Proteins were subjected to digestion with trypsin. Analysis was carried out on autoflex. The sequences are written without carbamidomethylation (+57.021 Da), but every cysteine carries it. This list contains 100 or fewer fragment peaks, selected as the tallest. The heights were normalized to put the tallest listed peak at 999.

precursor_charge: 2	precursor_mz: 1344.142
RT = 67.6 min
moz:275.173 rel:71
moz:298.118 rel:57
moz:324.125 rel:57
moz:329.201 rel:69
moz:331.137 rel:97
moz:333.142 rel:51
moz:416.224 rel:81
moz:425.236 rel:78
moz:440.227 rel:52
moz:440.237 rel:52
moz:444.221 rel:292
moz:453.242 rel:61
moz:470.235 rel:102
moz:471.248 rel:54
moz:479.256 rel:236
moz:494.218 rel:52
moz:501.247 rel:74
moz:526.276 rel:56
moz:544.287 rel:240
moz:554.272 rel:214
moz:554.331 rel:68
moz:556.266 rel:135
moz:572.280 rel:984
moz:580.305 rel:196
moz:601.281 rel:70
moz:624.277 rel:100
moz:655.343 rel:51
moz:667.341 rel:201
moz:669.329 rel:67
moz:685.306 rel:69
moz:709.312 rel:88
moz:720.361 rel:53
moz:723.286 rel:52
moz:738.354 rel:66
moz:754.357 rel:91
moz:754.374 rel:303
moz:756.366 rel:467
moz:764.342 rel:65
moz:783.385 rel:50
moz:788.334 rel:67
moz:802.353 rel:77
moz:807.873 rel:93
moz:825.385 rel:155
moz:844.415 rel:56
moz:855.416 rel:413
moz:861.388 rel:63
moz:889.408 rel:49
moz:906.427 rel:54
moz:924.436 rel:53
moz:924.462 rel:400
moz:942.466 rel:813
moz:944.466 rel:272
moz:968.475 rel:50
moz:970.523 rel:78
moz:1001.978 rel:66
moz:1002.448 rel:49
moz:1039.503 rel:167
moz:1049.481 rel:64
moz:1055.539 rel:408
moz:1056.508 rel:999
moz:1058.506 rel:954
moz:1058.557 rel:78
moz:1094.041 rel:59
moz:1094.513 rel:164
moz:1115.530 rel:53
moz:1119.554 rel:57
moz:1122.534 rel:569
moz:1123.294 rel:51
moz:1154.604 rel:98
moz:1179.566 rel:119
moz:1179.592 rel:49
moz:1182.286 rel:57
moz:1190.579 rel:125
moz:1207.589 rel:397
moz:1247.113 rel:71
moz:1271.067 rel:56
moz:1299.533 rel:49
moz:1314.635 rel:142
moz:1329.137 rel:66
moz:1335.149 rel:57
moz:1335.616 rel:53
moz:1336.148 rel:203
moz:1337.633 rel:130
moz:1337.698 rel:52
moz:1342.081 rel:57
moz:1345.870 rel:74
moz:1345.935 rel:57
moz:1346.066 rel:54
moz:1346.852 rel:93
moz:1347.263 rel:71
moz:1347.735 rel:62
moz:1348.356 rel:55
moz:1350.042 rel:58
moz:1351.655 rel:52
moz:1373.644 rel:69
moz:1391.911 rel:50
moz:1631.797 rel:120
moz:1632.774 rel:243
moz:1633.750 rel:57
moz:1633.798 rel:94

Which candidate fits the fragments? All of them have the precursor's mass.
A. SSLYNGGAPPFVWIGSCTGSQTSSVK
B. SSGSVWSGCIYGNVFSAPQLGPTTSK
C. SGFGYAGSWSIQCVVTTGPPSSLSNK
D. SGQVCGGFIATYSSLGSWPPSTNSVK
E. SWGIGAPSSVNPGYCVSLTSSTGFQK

Answer: E
Matched fragment ions of the b and y series: 3 for A, 0 for B, 0 for C, 1 for D and 24 for E.

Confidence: 0.99
Ions assigned:
mz,ion
275.173,y2
479.256,y4
580.305,y5
667.341,y6
754.374,y7
855.416,y8
1055.539,y10
1154.604,y11
1314.635,y12
1631.797,y15
1058.506,y20^2+
1094.041,y21^2+
1122.534,y22^2+
1207.589,y24^2+
331.137,b3
444.221,b4
501.247,b5
572.280,b6
669.329,b7
756.366,b8
942.466,b10
1056.508,b11
1373.644,b14
1632.774,b16
807.873,y15-NH3^2+
1049.481,y20-H2O^2+
554.272,b6-H2O
738.354,b8-H2O
825.385,b9-H2O
924.462,b10-H2O
1039.503,b11-NH3
544.287,a6
1335.149,parent-H2O^2+
1335.616,parent-NH3^2+
333.142,int(SSTG)